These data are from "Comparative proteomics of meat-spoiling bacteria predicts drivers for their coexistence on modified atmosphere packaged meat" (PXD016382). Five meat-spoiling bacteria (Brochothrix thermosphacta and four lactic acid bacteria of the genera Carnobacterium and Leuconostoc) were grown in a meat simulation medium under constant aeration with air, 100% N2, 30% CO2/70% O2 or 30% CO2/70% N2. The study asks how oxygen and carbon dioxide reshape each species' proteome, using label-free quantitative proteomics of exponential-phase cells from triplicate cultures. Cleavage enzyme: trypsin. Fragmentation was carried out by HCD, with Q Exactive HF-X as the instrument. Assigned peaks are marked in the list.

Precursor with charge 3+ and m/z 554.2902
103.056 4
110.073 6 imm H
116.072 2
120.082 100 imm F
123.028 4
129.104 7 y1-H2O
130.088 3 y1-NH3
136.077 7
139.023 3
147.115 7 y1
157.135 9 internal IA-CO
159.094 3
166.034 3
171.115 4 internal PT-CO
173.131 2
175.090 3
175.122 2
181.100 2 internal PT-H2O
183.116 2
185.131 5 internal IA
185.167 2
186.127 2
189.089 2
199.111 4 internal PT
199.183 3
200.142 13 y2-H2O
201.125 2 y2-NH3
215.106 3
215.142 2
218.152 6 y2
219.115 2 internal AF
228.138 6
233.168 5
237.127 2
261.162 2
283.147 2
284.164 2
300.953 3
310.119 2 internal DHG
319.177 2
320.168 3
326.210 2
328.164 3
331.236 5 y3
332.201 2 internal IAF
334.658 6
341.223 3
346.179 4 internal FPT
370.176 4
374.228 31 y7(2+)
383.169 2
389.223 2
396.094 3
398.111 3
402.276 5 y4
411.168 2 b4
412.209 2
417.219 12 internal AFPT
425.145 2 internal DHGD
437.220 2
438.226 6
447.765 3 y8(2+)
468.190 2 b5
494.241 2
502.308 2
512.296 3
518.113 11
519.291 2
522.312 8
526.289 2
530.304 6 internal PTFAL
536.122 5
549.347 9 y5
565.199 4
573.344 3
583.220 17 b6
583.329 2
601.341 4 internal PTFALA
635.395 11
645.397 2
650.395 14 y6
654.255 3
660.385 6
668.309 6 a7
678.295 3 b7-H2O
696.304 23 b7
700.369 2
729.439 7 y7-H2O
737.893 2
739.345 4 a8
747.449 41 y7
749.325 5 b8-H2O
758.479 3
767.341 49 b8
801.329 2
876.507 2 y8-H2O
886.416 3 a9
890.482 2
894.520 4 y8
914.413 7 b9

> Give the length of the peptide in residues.
Length: 16 residues.

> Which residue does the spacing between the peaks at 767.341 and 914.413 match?
Peak-to-peak difference 147.072; matches phenylalanine (F), residue mass 147.068.

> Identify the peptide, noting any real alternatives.
SADHGDIAFPTFALAK (99%)

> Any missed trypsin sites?
None present.

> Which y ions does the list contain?
y1, y2, y3, y4, y5, y6, y7 and y8.